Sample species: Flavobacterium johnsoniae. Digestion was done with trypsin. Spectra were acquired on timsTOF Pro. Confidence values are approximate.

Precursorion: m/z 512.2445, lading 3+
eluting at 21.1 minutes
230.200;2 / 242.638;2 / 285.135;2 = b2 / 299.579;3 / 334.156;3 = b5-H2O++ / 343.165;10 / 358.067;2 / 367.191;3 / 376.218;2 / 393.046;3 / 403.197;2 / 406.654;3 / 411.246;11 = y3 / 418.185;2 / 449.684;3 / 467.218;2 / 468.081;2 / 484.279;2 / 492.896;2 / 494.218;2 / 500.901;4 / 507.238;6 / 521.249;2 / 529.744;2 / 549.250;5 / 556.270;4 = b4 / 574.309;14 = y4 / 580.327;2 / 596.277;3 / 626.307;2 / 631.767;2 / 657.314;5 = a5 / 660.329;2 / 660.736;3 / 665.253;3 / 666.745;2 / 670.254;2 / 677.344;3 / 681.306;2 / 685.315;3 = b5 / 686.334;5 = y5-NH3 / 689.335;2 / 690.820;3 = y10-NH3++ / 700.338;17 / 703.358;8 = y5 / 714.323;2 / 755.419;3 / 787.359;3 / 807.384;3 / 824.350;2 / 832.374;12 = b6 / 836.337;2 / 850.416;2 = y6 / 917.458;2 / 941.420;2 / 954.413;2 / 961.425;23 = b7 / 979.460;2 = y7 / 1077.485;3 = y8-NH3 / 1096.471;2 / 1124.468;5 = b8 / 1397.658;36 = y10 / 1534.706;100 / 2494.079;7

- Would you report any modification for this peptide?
  Nope.

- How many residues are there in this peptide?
  Number of residues: 11.

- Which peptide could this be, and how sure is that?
  HFRDEFEYHVR [99%]

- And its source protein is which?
  NADH-quinone oxidoreductase subunit F (SAMN05444388_101709, A0A1M5H632), residues 417 to 427; number of other genes with the same peptide: 1.